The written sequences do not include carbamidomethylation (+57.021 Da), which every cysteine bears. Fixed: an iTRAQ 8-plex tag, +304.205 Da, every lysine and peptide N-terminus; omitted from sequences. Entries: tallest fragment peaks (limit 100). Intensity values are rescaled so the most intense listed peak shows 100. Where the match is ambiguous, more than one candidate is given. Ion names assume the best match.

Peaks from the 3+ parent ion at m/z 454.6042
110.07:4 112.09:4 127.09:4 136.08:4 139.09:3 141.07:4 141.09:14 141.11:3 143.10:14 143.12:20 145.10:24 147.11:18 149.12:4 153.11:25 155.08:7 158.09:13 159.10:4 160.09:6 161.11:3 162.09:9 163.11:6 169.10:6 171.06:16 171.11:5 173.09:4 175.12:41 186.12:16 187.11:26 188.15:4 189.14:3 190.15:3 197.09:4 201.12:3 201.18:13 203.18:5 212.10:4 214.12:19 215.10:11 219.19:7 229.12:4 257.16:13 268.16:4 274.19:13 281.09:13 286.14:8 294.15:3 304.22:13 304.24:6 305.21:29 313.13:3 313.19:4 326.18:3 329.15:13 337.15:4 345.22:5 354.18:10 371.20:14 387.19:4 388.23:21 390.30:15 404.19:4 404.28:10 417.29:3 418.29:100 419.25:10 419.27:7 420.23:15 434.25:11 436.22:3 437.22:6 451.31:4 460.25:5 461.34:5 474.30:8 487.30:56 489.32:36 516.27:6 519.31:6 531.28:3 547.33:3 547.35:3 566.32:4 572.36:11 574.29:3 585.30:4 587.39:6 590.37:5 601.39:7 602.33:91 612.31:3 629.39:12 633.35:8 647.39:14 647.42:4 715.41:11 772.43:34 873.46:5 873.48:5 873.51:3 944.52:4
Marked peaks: imm R-17 = 112.09, int(GL-28) = 143.12, int(AT-18) = 155.08, y1-17 = 158.09, int(GL) = 171.11, int(AT) = 173.09, y1 = 175.12, int(VN-28) = 186.12, int(DV-28) = 187.11, int(LD-28) = 201.12, int(VN) = 214.12, int(DV) = 215.10, int(LD) = 229.12, y2-17 = 257.16, y2 = 274.19, int(GLD) = 286.14, cleaved tag = 305.21, int(VNV) = 313.19, int(DVN) = 329.15, y3-17 = 371.20, int(TGLD) = 387.19, y3 = 388.23, a1 = 390.30, b1 = 418.29, a2 = 461.34, y4 = 487.30, b2 = 489.32, b3-18 = 572.36, y5-17 = 585.30, b3 = 590.37, y5 = 602.33, b4-18 = 629.39, b4 = 647.39, y6 = 715.41, y7 = 772.43, y8 = 873.48, y9 = 944.52
Match: LATGLDVNVR
Probability: 99%
Modifications: only the fixed ones | Precursor error: -5.4 ppm | Matched intensity: 62% | Protein: Ubiquitin carboxyl-terminal hydrolase MINDY-1 (Mindy1, Q76LS9) | Organism: Mus musculus

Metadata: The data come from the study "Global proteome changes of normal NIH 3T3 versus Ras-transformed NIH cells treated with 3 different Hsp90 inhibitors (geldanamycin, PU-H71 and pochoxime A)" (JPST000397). The sample comes from Mus musculus. Recorded for this sample: material: cultured fibroblast cells; time: 24 h treatment; medium: DMEM with 10% fetal bovine serum; mixed in run: normal NIH-3T3 and Ras-transformed NIH-3T3 cells treated with vehicle (DMSO), geldanamycin, PU-H71 or pochoxime A. The protease used was trypsin. Which instrument? TripleTOF 5600.